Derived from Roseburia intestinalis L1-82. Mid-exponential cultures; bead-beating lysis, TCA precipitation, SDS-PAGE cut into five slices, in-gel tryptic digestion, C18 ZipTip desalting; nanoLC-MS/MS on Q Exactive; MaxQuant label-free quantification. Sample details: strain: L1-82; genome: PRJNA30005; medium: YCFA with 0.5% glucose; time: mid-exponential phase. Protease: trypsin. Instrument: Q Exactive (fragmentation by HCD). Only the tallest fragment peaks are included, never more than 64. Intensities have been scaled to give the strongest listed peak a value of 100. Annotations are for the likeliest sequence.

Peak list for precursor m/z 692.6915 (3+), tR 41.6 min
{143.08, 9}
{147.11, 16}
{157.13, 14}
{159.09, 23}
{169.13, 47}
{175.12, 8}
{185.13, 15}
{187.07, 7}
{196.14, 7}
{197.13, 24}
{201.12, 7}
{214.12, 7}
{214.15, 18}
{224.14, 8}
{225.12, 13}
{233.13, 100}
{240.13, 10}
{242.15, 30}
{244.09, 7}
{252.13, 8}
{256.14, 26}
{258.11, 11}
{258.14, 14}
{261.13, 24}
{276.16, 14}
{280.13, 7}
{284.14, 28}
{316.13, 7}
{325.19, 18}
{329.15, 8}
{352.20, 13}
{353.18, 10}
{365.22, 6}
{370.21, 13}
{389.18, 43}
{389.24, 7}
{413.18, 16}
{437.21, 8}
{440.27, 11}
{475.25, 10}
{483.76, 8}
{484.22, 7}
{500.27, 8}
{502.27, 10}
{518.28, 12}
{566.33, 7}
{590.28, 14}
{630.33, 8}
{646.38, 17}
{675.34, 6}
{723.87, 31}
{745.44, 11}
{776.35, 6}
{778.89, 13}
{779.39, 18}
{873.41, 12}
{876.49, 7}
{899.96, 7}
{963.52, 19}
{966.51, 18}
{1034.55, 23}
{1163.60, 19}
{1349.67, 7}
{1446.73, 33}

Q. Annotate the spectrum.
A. 147.11 is y(1)+ +K, 276.16 is y(2)+ +E, 389.24 is y(3)+ +I, 518.28 is y(4)+ +E, 646.38 is y(5)+ +K, 745.44 is y(6)+ +V, 876.49 is y(7)+ +M, 963.52 is y(8)+ +S, 1034.55 is y(9)+ +A, 1163.60 is y(10)+ +E, 1349.67 is y(11)+ +W, 675.34 is y(11)++, 1446.73 is y(12)+ +P, 723.87 is y(12)++, 261.13 is b(2)+ +M[Oxidation]I, 389.18 is b(3)+ +Q, 502.27 is b(4)+ +I, 630.33 is b(5)+ +Q, 258.14 is y(2)-H2O+, 500.27 is y(4)-H2O+, 778.89 is y(13)-H2O++, 779.39 is y(13)-NH3++, 899.96 is y(15)-NH3++, 197.13 is b(2)-CH4SO+, 325.19 is b(3)-CH4SO+, 566.33 is b(5)-CH4SO+, 233.13 is a(2)+, 214.15 is int. IQ-CO, 242.15 is int. IQ, 256.14 is int. PW-CO, 284.14 is int. PW, 316.13 is int. WE, 370.21 is int. QIQ, 413.18 is int. PWE, 484.22 is int. PWEA, 159.09 is Imm-W

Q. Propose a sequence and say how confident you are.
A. {"M[Oxidation]IQIQPWEASMVKEIEK": "99%"}

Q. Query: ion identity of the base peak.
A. The signal at m/z 233.13 is annotated a(2)+: the first 2 residues (MI), charge 1+, minus CO.

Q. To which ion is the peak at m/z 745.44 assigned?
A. The signal at m/z 745.44 corresponds to y(6)+, namely the last 6 residues (VKEIEK), charge 1+.

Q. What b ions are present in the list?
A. b2, b3, b4 and b5.